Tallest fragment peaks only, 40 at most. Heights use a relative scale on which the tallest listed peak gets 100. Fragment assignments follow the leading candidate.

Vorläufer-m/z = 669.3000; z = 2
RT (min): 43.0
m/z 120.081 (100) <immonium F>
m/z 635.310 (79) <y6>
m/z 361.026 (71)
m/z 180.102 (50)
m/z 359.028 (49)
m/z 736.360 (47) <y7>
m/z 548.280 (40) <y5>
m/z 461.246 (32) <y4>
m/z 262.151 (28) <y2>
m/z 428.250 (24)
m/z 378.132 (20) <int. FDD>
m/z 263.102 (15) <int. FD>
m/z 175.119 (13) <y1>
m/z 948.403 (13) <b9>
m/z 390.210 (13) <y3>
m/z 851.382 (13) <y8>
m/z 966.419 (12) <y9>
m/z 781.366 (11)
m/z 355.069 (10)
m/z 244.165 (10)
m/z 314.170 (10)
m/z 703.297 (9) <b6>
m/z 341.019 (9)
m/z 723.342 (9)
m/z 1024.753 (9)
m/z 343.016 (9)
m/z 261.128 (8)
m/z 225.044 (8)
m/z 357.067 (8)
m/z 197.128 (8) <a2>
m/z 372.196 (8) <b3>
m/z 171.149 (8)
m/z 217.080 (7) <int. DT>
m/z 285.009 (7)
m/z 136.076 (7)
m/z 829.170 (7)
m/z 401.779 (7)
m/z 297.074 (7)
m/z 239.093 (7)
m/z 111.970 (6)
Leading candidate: (-17.03)-QLFDDTSSAQSR, 99%
Mods: cyclisation to pyroglutamate on the N-terminus
Error: -3.0 ppm
Share of listed intensity explained: 57%
From protein: Protein YIF1B (YIF1B, Q5BJH7)
Organism: Homo sapiens
Neutral mass: 1336.585 Da
Order not fixed by the main ion series: Q1-F3

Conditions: This one is from Homo sapiens. The fragmentation method was HCD.